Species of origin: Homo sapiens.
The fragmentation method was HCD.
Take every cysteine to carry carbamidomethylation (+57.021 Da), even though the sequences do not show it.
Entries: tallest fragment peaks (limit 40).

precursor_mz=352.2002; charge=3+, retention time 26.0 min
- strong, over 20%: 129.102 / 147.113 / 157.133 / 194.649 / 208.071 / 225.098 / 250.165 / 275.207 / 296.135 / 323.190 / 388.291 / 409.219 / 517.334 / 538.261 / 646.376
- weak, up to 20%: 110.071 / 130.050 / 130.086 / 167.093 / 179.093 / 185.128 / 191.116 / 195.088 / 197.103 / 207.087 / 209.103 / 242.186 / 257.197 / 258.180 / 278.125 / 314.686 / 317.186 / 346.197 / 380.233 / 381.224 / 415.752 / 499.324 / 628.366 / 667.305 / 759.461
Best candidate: SHALEEIKK
Certainty: very strong
Other contenders: none found
Intensity explained: 91%
Cleavages seen: 8 of 8
Measured neutral mass: 1053.579 Da
Stretches of unproven order: none
Assigned peaks: 147.113 [y1], 275.207 [y2], 388.291 [y3], 194.649 [y3^2+], 517.334 [y4], 646.376 [y5], 759.461 [y6], 380.233 [y6^2+], 415.752 [y7^2+], 323.190 [y8^3+], 225.098 [b2], 296.135 [b3], 409.219 [b4], 538.261 [b5], 667.305 [b6], 129.102 [y1-H2O], 130.086 [y1-NH3], 257.197 [y2-H2O], 258.180 [y2-NH3], 499.324 [y4-H2O], 250.165 [y4-H2O^2+], 628.366 [y5-H2O], 314.686 [y5-H2O^2+], 207.087 [b2-H2O], 278.125 [b3-H2O], 197.103 [a2], 381.224 [a4], 346.197 [precursor-H2O^3+], 157.133 [internal AL-CO], 185.128 [internal AL], 209.103 [internal HA], 242.186 [internal IK], 110.071 [imm H]